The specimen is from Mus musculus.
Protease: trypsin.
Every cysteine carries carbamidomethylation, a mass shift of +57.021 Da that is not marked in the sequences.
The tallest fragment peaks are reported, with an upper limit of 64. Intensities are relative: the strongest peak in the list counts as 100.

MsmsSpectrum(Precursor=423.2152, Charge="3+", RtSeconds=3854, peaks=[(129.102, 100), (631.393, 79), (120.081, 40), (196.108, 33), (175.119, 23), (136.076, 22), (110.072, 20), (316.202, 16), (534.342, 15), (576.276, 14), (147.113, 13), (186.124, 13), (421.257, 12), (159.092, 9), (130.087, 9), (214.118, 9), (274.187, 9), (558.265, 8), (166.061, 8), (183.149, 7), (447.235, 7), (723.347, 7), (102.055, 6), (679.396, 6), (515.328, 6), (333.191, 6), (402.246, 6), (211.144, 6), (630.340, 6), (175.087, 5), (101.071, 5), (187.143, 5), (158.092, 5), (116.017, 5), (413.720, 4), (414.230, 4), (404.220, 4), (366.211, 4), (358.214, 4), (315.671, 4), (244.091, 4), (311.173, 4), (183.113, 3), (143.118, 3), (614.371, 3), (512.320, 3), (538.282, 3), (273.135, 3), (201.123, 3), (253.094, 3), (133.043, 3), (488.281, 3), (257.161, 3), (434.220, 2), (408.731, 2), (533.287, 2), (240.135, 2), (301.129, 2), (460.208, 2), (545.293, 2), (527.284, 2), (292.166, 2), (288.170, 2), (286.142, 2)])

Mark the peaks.
147.113: y1+ +K
333.191: y2+ +W
447.235: y3+ +N
576.276: y4+ +E
723.347: y5+ +F
545.293: b5+
129.102: y1-H2O+
130.087: y1-NH3+
558.265: y4-H2O+
527.284: b5-H2O+
102.055: immonium E
120.081: immonium F
159.092: immonium W

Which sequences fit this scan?
IKDSTFENWK [99%]